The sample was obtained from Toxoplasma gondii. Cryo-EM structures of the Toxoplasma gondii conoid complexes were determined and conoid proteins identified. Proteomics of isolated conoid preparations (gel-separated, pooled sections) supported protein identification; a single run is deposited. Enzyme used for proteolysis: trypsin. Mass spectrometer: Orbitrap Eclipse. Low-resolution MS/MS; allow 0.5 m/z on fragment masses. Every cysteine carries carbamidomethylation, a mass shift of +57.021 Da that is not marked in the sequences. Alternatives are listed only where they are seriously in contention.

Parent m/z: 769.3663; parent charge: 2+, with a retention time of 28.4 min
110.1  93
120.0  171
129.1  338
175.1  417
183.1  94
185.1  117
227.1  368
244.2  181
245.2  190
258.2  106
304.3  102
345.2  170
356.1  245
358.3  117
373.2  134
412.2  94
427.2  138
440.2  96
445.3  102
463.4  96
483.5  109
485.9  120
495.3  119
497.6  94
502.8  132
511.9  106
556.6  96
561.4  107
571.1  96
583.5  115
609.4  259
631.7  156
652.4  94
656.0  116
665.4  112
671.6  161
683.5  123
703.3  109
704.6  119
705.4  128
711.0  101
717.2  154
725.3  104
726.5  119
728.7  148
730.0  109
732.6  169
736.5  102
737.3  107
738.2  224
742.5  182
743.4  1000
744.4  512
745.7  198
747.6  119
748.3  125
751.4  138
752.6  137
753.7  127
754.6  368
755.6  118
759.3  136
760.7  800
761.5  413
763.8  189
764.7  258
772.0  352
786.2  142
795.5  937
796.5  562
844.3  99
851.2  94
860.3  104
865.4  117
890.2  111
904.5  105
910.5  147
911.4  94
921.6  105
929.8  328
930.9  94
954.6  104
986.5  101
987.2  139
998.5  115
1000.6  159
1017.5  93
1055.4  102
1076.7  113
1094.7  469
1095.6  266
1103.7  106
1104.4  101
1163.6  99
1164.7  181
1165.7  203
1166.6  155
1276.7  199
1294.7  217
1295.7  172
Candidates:
  SREAPSDGESFLSR [99%]
Monoisotopic mass: 1536.7168 Da
Source protein: Uncharacterized protein (TGME49_255160, S8F0C2)
Position in protein: 50-63
Residues the ladder does not order: S1-R2, P5-S6, G8-E9, S10-F11
Peak annotations: b7 at 743.4 | y7 at 795.5 | precursor-18^2 at 760.7 | y7 13C at 796.5 | b7 13C at 744.4 | y10 at 1094.7 | y1 at 175.1 | b2-17 at 227.1 | y10 13C at 1095.6 | y5 at 609.4 | y12 at 1294.7 | y11 at 1165.7 | b12 at 1276.7 | y2-17 at 245.2 | b2 at 244.2 | y12 13C at 1295.7 | a3 at 345.2 | y11 13C at 1166.6 | y8 at 910.5 | b3 at 373.2 | y3-17 at 358.3 | y11^2 at 583.5 | b11 at 1163.6 | y8 13C at 911.4